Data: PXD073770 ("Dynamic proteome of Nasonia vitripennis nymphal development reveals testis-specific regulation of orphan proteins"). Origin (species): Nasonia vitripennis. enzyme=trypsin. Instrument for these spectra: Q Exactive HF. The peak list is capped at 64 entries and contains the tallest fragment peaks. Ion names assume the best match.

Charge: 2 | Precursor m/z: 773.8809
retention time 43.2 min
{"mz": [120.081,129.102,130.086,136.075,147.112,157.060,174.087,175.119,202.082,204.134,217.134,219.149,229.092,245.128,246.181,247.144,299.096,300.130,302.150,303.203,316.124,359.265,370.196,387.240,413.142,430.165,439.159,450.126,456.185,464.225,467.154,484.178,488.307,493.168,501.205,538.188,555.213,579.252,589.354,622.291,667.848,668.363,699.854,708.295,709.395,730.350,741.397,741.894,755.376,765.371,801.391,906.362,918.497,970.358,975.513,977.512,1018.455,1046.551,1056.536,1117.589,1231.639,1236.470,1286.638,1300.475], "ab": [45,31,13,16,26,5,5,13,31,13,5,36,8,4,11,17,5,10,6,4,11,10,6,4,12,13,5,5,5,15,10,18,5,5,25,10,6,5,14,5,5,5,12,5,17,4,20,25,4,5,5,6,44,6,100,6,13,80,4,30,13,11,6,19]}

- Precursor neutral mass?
  With 1.00728 as the proton mass, (m/z − 1.00728) × 2 = 1545.747 Da.

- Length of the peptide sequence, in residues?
  A total of 15 residues.

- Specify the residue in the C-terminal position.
  K, lysine.

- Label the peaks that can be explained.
    147.112 y1
  246.181 y2
  359.265 y3
  488.307 y4
  589.354 y5
  918.497 y8
  975.513 y9
  1046.551 y10
  1117.589 y11
  1231.639 y12
  202.082 b2
  316.124 b3
  430.165 b4
  501.205 b5
  129.102 y1-H2O
  130.086 y1-NH3
  299.096 b3-NH3
  413.142 b4-NH3
  484.178 b5-NH3
  555.213 b6-NH3
  174.087 a2
  765.371 p-NH3²⁺
  229.092 internal NN
  300.130 internal NNA

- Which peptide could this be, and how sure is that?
    NSNNAAGPTMTEIVK - 99%

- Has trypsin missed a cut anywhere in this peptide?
  It has none.

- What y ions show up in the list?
  y1, y2, y3, y4, y5, y8, y9, y10, y11 and y12.

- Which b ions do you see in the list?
  b2, b3, b4 and b5.

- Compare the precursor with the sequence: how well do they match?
  The calculated value is m/z 773.8801, and the resulting error is +1.0 ppm.